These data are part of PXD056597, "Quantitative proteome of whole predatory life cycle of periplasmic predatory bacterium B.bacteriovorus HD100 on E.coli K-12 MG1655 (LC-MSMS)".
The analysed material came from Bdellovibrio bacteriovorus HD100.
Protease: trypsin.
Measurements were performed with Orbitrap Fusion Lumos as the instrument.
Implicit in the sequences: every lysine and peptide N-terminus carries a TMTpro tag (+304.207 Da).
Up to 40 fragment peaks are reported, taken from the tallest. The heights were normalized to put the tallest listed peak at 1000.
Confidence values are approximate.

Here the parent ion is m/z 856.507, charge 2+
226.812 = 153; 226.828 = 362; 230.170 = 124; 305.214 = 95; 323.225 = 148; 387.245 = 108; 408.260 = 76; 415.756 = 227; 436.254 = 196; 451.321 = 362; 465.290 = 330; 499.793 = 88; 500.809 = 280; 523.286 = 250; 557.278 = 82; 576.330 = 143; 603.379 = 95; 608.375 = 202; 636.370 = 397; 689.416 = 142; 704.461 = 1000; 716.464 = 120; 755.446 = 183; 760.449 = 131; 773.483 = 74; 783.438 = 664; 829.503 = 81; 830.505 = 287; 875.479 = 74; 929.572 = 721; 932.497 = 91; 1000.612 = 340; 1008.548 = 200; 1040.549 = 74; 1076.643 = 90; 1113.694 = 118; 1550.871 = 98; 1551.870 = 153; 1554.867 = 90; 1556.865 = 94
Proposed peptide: MSLFPQPGVK 99%
Modified residues: only the fixed ones
Formula: C67[13C]14H132N14[15N]4O19S
Calculated monoisotopic mass: 1710.9988 Da
Intensity explained: 56%
Bonds covered: 6 of 9
Protein match: Type II secretion system protein GspN (Bd1583, Q6MMP3)
Residues: 63-72
Organism: Bdellovibrio bacteriovorus
Fragment assignments: {"cleaved tag": 305.214, "a1": 408.260, "b1": 436.254, "y1": 451.321, "y6^2+": 465.290, "b2": 523.286, "a3": 608.375, "b3": 636.370, "y4": 704.461, "a4": 755.446, "b4": 783.438, "y6": 929.572, "b6": 1008.548, "y7": 1076.643}